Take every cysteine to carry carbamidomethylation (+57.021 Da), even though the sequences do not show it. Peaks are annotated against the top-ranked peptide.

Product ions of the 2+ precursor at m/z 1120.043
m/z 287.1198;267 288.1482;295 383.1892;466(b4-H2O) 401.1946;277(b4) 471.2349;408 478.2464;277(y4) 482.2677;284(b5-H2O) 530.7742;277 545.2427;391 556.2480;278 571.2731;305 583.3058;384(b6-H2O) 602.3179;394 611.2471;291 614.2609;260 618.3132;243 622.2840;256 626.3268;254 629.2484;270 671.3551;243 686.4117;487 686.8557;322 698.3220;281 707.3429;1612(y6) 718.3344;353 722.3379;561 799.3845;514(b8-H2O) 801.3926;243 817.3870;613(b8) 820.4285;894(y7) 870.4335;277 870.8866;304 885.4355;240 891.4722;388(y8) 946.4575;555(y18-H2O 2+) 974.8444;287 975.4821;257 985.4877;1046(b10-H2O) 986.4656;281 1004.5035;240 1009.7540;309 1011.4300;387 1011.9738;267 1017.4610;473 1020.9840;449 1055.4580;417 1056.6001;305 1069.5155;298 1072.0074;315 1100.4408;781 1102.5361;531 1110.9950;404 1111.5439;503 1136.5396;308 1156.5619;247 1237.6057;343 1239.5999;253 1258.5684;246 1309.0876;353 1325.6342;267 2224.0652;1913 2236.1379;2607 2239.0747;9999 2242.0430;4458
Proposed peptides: {"LSEAVTSESVTDEAITQTMAR": "90%"}
Modified residues: none; Formula: C91H155N25O38S; Calculated monoisotopic mass: 2238.0686 Da; Intensity explained: 17%; Cleavages seen: 6 of 20; Species: Mus musculus; Precursor neutral mass: 2238.071 Da; Order not shown by the fragments: L1-A4, V5-E8, S9-E13, T16-Q17, T18-R21

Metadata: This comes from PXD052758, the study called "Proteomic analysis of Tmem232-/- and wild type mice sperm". The sample comes from Mus musculus. Experimental condition: material: sperm from caudal epididymis; time: 8 weeks old; multiplexed genotypes: Tmem232 knockout and wild type. The proteins had been digested by trypsin. The data come from timsTOF Pro. Charge deconvolution was applied to those fragments whose charge was readable.